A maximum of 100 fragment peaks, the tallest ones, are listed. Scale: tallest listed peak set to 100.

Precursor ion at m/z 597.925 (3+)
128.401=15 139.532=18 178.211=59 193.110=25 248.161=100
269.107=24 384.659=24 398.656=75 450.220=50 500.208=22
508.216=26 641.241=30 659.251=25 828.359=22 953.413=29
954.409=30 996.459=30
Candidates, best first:
#1 HMDTSSHFANVDSDTK, probability 90%
Mods: none | Elemental formula: C73H110N22O29S | Explained intensity: 55% | Backbone bonds with an ion: 5 of 15 | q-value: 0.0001 | Source protein: Rab5 GDP/GTP exchange factor isoform X1 (LOC113504389, A0A7E5WP38) | Species: Trichoplusia ni | Neutral mass: 1790.753 Da | Order not shown by the fragments: H1-M2, D3-S6, F8-D12, S13-D14, T15-K16
Fragment ions: y2 at 248.161 | b7++ at 398.656 | y4 at 450.220 | y9 at 996.459 | b6-H2O at 641.241 | b6 at 659.251 | b2 at 269.107

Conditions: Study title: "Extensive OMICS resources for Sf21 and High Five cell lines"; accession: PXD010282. Organisms in this study: Spodoptera frugiperda and Trichoplusia ni. The digesting enzyme was trypsin. The software merged each recognised isotope cluster into one peak at charge 1.